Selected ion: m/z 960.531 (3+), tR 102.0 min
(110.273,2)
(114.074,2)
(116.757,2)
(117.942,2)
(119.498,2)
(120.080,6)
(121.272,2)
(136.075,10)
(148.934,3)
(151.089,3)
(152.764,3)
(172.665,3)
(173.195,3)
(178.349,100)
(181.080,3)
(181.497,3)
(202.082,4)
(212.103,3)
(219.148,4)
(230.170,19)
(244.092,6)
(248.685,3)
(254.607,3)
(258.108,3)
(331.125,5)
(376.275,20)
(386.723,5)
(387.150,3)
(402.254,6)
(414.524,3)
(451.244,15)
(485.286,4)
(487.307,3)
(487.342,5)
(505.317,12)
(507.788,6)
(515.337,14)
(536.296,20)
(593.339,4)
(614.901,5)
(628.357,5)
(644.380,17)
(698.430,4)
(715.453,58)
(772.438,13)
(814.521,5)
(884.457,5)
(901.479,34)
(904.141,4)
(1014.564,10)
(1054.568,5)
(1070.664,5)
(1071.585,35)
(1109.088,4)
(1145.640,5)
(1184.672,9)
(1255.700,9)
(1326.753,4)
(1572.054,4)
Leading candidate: [TMT6plex]-TALEQELGLAAYFVSNEVPLEK[TMT6plex], probability 80%; [TMT6plex]-TALEQELGLAAYFVSNDIPLEK[TMT6plex], probability 15%
Observed mass: 2878.571 Da
Fragment annotation (first sequence): 120.08 [Imm-F] | 136.08 [Imm-Y] | 202.08 [internal SN] | 230.17 [cleaved tag] | 244.09 [internal NE] | 258.11 [internal EQ] | 331.13 [internal SNE] | 376.28 [y1] | 387.15 [internal EQE] | 402.25 [b2] | 487.31 [y2-H2O] | 487.34 [a3] | 505.32 [y2] | 515.34 [b3] | 644.38 [b4] | 698.43 [y4-NH3] | 715.45 [y4] | 772.44 [b5] | 814.52 [y5] | 884.46 [b6-NH3] | 901.48 [b6] | 1014.56 [b7] | 1054.57 [y17²⁺] | 1071.59 [b8] | 1184.67 [b9] | 1255.70 [b10] | 1326.75 [b11]

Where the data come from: Organisms in this study: Homo sapiens and Mus musculus. Cryo-pulverized tumors lysed in 8M urea, LysC/trypsin digested, TMT11 labelled, high-pH RP fractionated (96 to 25 fractions); Fe-NTA phosphopeptide enrichment; Easy-nLC 1200 with Orbitrap Fusion Lumos, HCD. Sample details: material: patient-derived xenograft tumor; clinical group: ER-positive breast cancer; fraction: 05. The peptides come from proteins digested with trypsin. Fragmented using HCD.